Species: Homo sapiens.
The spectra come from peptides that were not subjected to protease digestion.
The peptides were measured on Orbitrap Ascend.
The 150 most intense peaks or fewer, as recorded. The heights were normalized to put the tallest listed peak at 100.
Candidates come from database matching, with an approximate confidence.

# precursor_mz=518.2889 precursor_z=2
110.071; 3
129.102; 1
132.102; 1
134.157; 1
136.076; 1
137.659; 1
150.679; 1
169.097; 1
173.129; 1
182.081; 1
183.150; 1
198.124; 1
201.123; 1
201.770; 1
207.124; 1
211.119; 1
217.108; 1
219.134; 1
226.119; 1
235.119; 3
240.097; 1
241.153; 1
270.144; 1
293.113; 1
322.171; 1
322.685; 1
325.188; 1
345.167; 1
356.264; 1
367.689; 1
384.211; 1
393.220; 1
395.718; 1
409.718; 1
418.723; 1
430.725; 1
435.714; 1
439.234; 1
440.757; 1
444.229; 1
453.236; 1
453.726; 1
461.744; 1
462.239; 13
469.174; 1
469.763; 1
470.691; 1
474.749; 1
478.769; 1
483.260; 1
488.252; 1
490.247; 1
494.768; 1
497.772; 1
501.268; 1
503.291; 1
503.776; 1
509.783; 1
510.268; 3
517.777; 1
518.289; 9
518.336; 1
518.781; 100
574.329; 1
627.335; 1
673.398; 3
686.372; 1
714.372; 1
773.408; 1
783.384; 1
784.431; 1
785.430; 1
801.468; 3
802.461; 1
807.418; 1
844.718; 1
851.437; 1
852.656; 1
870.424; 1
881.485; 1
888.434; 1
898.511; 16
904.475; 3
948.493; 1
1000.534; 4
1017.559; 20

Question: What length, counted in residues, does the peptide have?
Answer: Residues: 9.

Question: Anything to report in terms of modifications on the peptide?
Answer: No modifications to list.

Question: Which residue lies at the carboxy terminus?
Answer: L/I, that is, leucine or isoleucine.

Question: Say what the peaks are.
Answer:
- imm. H, 110.071
- y1, 132.102
- PQ-CO internal, 198.124
- y2-H2O, 201.123
- a2, 207.124
- b2-H2O, 217.108
- y2, 219.134
- PQ internal, 226.119
- b2, 235.119
- PQV internal, 325.188
- b3-H2O, 345.167
- y8-H2O^2, 440.757
- y4, 503.291
- p^2, 518.289
- y5, 574.329
- y6, 673.398
- y7-NH3, 784.431
- y7-NH3 iso1, 785.430
- y8-NH3, 881.485
- y8, 898.511
- b8, 904.475

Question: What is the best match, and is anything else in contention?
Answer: HPQVARQSL
Posterior probability: 99%

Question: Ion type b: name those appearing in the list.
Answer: b2 and b8.

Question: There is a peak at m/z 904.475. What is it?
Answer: The ion b8 accounts for m/z 904.475: the first 8 residues (HPQVARQS), charge 1+.

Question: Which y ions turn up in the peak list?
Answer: y1, y2, y4, y5, y6 and y8.

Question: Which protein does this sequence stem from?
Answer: Leucine-rich repeat-containing protein 14B (LRRC14B, A6NHZ5), residues 18 to 26.